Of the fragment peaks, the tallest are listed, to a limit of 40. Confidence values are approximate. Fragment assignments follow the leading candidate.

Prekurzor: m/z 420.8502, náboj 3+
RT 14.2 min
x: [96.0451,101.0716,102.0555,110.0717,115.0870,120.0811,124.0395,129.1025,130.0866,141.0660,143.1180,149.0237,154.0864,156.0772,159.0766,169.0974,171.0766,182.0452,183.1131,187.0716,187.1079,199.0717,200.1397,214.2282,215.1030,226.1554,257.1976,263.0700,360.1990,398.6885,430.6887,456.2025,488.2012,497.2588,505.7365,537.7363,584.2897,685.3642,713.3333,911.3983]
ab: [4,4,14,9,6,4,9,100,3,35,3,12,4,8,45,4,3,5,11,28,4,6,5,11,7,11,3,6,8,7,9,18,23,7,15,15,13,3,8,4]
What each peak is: [(102.06, "immonium E"), (110.07, "immonium H"), (159.08, "a_2"), (187.07, "b_2"), (360.20, "y_3"), (398.69, "y_7-CH4SO 2+"), (430.69, "y_7 2+"), (456.20, "y_8-CH4SO 2+"), (488.20, "y_8 2+"), (497.26, "y_4"), (505.74, "y_9-CH4SO 2+"), (537.74, "y_9 2+"), (584.29, "y_5"), (713.33, "y_6"), (911.40, "y_8-CH4SO")]
Shortlist: {"GEVDM[Oxidation]ESHRNA": "high"}
Modified residues: oxidation on M5 | Chemical formula: C48H77N17O21S | Calculated mass: 1259.5201 Da | Matched intensity: 45% | Protein match: CD99 antigen (CD99, P14209) | Neutral mass: 1259.529 Da | Residues the ladder does not order: G1-E2, R9-A11

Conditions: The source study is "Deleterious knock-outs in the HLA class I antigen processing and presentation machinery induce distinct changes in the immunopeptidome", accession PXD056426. The sample was taken from Homo sapiens. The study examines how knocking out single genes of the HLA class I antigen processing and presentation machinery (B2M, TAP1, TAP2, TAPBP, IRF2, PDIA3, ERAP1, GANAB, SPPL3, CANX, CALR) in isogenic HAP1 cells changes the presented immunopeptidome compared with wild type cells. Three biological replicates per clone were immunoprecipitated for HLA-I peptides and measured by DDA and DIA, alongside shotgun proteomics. The peptides under study were measured in the absence of a protease digestion step. Fragmentation: HCD; instrument: Q Exactive HF.